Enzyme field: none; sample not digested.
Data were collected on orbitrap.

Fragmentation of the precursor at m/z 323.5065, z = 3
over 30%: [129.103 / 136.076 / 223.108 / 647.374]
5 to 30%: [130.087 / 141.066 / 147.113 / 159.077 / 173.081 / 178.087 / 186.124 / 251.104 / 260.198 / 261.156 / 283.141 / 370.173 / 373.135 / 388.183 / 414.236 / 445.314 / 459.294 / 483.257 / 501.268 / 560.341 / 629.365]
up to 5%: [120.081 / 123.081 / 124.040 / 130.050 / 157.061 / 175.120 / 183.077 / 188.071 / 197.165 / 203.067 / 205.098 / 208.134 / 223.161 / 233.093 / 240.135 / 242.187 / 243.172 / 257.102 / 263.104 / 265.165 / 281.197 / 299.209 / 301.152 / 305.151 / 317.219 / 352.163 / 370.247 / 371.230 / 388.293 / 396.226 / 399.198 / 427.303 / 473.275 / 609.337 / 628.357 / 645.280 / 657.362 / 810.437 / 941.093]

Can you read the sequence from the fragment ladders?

With a charge of 3+, the precursor at m/z 323.5065 amounts to 967.498 Da as a neutral molecule.

y series, reading in from the C-terminus, initial value water plus a proton (19.018):
y1 147.113: +128.095 = K
y2 260.198: +113.085 = L/I
y3 388.293: +128.095 = K
y4 445.314: +57.021 = G
y5 560.341: +115.027 = D
y6 647.374: +87.033 = S
y7 810.437: +163.063 = Y
Taking the last y ion from MH+ leaves 158.07 = a mass that would fit A + S, or G + T

These singly charged ions give only part of the sequence: [158.07]YSDGKLK. Any L could be I.

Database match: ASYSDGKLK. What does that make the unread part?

AS weighs 158.069, for the gap of 158.07.
The peptide's calculated mass is 967.497 Da.

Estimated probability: 99%
Explained peaks: [(129.103, "y1-H2O+"), (130.087, "y1-NH3+"), (136.076, "imm Y"), (141.066, "b2-H2O+"), (147.113, "y1+"), (159.077, "b2+"), (186.124, "internal GK"), (203.067, "internal SD"), (223.108, "internal SY-CO"), (223.161, "y4++"), (233.093, "internal SY-H2O"), (242.187, "y2-H2O+"), (243.172, "y2-NH3+"), (251.104, "internal SY"), (260.198, "y2+"), (299.209, "internal GKL"), (301.152, "internal DGK"), (388.183, "internal SDGK"), (388.293, "y3+"), (414.236, "internal DGKL"), (427.303, "y4-H2O+"), (445.314, "y4+"), (560.341, "y5+"), (629.365, "y6-H2O+"), (647.374, "y6+"), (810.437, "y7+")]